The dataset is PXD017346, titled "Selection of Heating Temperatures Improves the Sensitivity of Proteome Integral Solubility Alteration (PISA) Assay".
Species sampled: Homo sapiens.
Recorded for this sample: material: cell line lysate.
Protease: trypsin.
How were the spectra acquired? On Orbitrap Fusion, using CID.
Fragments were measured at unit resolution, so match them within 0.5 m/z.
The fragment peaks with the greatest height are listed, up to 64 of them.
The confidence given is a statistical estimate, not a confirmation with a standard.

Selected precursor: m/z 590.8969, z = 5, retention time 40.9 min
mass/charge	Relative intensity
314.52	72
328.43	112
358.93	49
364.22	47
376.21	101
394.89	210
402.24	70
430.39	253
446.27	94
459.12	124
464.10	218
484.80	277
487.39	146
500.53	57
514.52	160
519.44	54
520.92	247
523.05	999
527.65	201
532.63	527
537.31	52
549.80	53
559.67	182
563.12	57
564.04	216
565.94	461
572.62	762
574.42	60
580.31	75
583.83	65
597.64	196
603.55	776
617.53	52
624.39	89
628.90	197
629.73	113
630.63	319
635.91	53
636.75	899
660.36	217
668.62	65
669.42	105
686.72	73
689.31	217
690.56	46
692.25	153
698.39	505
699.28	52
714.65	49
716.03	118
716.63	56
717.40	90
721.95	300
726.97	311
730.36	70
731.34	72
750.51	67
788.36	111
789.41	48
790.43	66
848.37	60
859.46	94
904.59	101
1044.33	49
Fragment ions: y5 2+ (358.93), y1 (376.21), b3 (487.39), b9 2+ (523.05), y8 2+ (532.63), b10 2+ (572.62), b4 (574.42), b5 (689.31), y5 (716.63), b14 2+ (750.51), b6 (788.36), b6 iso1 (789.41), y13 2+ (790.43), b7 (859.46), y15 2+ (904.59)
Top candidate: (tmt)-AEGSDVANAVLDGADC(cam)IM(ox)LSGET(-h2o)AK(tmt) 55% or (tmt)-AEGSDVANAVLDGADC(cam)IM(ox)LSGE(-h2o)TAK(tmt) 20% or (tmt)-AEGSDVANAVLDGADC(cam)IM(ox)LS(-h2o)GETAK(tmt) 10%
Protein match: Pyruvate kinase PKM (PKM, P14618); Protein positions: 343-367; Protein's organism: Homo sapiens; Neutral mass: 2949.448 Da